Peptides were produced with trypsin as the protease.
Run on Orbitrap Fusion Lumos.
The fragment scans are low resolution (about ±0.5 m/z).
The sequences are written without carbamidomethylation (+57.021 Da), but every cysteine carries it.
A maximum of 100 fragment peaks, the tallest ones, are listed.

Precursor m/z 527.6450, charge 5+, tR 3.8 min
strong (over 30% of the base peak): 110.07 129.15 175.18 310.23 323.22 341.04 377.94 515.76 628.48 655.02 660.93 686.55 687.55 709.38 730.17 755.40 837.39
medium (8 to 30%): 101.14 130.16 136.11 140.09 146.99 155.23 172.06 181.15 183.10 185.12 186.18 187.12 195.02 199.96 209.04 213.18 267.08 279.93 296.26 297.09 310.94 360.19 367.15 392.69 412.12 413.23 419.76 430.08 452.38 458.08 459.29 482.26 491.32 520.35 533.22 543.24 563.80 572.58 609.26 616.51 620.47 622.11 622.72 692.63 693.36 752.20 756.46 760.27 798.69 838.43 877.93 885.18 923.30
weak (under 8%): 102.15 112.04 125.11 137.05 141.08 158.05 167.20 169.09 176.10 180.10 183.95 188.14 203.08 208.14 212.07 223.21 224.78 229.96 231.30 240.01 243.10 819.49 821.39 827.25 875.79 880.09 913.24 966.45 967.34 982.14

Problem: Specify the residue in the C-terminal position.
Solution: It is arginine (R).

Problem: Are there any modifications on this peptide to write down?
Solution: No modifications to list.

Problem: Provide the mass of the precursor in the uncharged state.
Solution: 2633.189 Da; that is (m/z − 1.00728) times 5.

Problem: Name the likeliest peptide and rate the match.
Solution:
  ETQAQPPDGDHSPGNHEQSYVGKR - 99%

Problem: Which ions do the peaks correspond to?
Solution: [(110.07, "immonium H"), (136.11, "immonium Y"), (158.05, "y(1)-NH3"), (175.18, "y(1)"), (203.08, "a(2)"), (360.19, "y(3)"), (412.12, "b(4)-H2O"), (430.08, "b(4)"), (459.29, "y(4)"), (609.26, "y(10)++"), (628.48, "y(17)+++"), (660.93, "y(18)+++"), (686.55, "y(12)++"), (709.38, "y(6)"), (730.17, "y(13)++"), (798.69, "y(14)++"), (819.49, "y(7)-H2O"), (837.39, "y(7)"), (838.43, "y(7) 13C"), (966.45, "y(8)"), (967.34, "y(8) 13C")]

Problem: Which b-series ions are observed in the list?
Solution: b4.

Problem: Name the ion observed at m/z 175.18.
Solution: At m/z 175.18: y(1), corresponding to the last residue (R), charge 1+.

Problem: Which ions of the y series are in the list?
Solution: y1, y3, y4, y6, y7, y8, y10, y12, y13, y14, y17 and y18.